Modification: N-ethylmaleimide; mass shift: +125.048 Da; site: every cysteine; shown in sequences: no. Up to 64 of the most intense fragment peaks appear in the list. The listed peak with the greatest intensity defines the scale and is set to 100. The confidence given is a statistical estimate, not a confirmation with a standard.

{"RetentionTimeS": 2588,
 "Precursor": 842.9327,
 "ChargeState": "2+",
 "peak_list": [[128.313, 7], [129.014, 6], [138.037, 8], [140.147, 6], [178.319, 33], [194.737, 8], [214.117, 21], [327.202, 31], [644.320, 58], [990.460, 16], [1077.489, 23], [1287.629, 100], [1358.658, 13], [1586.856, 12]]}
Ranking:
1) VNLAPISTSHATSSGSR [fairly high]
Mods: none; Monoisotopic mass: 1683.8540 Da; Explained intensity: 76%; Backbone bonds with an ion: 5 of 16; Observed mass: 1683.851 Da; Peptide ends: one end was not made by the enzyme; Order taken from the database: V1-N2, P5-I6, T8-R17
Peak labels:
- 990.46: y(10)
- 1077.49: y(11)
- 1287.63: y(13)
- 644.32: y(13)++
- 1358.66: y(14)
- 214.12: b(2)
- 327.20: b(3)

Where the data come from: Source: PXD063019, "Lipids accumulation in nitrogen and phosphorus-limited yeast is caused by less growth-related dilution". Species listed for the study: Yarrowia lipolytica and Rhodotorula toruloides. The sample: strain: IFO0880; material: cells; method: label-free data-dependent acquisition, Orbitrap Fusion Lumos. Enzyme used for proteolysis: trypsin. Ion dissociation was performed by HCD.